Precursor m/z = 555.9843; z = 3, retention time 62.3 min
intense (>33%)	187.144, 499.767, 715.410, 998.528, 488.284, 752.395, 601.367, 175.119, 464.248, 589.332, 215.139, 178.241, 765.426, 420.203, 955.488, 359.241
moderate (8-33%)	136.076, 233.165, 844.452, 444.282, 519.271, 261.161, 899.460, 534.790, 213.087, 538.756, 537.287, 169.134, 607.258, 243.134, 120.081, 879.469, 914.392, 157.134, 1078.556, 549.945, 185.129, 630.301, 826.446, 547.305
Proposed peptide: TILFLAQNPSHPSLK, probability 90%
PTMs: none
Precursor error: +3.6 ppm
Cleavages seen: 5 of 14
Organism: Moorella thermoacetica
Precursor neutral mass: 1664.931 Da
Order not shown by the fragments: T1-I2, L3-L5, A6-Q7, P9-H11, P12-K15
Explained peaks: 444.282 (y4), 765.426 (y7), 879.469 (y8), 1078.556 (y10), 215.139 (b2), 187.144 (a2), 120.081 (immonium F)

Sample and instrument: The sample is from Moorella thermoacetica ATCC 39073. The peptides result from digestion with trypsin. Fragmentation was carried out by HCD, with Orbitrap Fusion Lumos as the instrument.